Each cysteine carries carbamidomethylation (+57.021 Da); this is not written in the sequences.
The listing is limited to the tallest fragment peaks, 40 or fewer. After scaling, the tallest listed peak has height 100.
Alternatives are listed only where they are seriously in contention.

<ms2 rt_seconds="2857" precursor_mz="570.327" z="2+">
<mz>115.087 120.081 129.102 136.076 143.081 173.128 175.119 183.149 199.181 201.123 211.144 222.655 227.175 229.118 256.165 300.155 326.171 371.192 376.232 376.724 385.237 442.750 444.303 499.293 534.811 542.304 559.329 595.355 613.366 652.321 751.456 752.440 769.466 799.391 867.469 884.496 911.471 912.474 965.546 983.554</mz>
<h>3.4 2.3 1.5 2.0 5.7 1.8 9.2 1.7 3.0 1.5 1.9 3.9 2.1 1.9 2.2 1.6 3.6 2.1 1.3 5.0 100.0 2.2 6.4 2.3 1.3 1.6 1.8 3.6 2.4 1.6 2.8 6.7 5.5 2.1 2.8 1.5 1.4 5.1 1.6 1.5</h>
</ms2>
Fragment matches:
115.087: a2
143.081: b2
175.119: y1
183.149: internal PL-CO
201.123: internal LD-CO
211.144: internal PL
229.118: internal LD
256.165: b3
300.155: internal ALD
326.171: internal LDP
371.192: b4
376.232: y6-H2O^2
376.724: y6-NH3^2
385.237: y6^2
442.750: y7^2
444.303: y3
499.293: y8^2
534.811: y9^2
542.304: y4-NH3
559.329: y4
595.355: internal PLDLR
751.456: y6-H2O
752.440: y6-NH3
769.466: y6
867.469: y7-NH3
884.496: y7
965.546: b9
Peptide candidates: {"AALDPLDLRR": "90%"}
Formula: C49H86N16O15; Share of listed intensity explained: 85%; Cleavages seen: 7 of 9; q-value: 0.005; Species: Homo sapiens; Residues whose order the peaks leave open: P5-L6, L8-R9

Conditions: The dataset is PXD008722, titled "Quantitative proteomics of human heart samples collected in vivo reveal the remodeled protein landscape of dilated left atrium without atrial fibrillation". Derived from Homo sapiens. The sample: material: right atrium biopsy; clinical group: mitral valve regurgitation; fraction: 7. The peptides come from proteins digested with trypsin. Run on Q Exactive, fragmented with HCD.